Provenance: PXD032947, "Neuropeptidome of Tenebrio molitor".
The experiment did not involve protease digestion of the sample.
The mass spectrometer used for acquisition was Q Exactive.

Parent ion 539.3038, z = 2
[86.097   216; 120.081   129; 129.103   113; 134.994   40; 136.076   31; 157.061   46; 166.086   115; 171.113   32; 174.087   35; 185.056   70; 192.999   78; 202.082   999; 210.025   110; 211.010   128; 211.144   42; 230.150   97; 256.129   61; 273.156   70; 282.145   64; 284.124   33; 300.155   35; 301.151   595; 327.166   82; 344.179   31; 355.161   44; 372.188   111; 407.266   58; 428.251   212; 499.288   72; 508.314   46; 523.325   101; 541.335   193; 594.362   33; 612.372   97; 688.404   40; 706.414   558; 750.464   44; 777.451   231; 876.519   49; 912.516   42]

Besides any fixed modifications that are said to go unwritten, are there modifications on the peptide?
No, there is none to report.

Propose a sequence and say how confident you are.
SNVAPTTKLF
Reliability: 0.99

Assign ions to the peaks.
166.09 -> y1, 407.27 -> y3, 508.31 -> y4, 706.41 -> y6, 777.45 -> y7, 876.52 -> y8, 202.08 -> b2, 301.15 -> b3, 372.19 -> b4, 912.52 -> b9, 688.40 -> y6-H2O, 185.06 -> b2-NH3, 284.12 -> b3-NH3, 355.16 -> b4-NH3, 174.09 -> a2, 273.16 -> a3, 171.11 -> int(VA), 230.15 -> int(TK), 282.15 -> int(PTT-H2O), 300.16 -> int(PTT), 428.25 -> int(PTTK), 541.34 -> int(PTTKL), 86.10 -> Imm-L/I, 120.08 -> Imm-F

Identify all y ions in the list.
y1, y3, y4, y6, y7 and y8.

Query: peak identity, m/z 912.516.
m/z 912.516 is due to b9, that is, the first 9 residues (SNVAPTTKL), charge 1+.

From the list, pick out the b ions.
b2, b3, b4 and b9.

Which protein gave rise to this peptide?
Probable methylmalonate-semialdehyde/malonate-semialdehyde dehydrogenase [acylating], mitochondrial (GEV33_009375, A0A8J6H7I0), residues 342 to 351.